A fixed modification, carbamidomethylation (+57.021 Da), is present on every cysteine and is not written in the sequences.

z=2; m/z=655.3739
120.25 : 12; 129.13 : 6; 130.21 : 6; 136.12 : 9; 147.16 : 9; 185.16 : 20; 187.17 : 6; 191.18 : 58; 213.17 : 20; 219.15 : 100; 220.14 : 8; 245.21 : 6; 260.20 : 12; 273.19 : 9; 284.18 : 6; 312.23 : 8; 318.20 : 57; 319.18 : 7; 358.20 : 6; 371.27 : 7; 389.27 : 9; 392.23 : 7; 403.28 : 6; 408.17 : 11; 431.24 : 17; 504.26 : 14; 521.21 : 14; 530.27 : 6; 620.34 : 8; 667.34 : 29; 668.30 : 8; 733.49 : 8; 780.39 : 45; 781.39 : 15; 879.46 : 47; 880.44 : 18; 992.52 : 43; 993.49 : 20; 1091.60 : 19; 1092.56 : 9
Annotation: 147.16 is y1 +K, 260.20 is y2 +I, 389.27 is y3 +E, 504.26 is y4 +D, 667.34 is y5 +Y, 780.39 is y6 +L, 879.46 is y7 +V, 992.52 is y8 +L, 1091.60 is y9 +V, 620.34 is y10++ +F, 219.15 is b2 +AF, 318.20 is b3 +V, 431.24 is b4 +L, 530.27 is b5 +V, 129.13 is y1-H2O, 371.27 is y3-H2O, 191.18 is a2, 403.28 is a4, 120.25 is Imm-F, 136.12 is Imm-Y, 668.30 is y5 isotope, 781.39 is y6 isotope, 880.44 is y7 isotope, 993.49 is y8 isotope, 1092.56 is y9 isotope
Proposed sequence: AFVLVLYDEIK
Conf.: about even, 50%
Close rivals: AFVLVLYDELK, about even, 50%
The I/L forms fit the peaks equally well.

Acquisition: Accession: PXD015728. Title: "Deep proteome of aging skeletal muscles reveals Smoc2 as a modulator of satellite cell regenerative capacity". Material from Homo sapiens was analysed. Enzymatic digestion was performed using trypsin. Acquired on Orbitrap Fusion Lumos. Expect fragment mass errors of up to 0.5 m/z.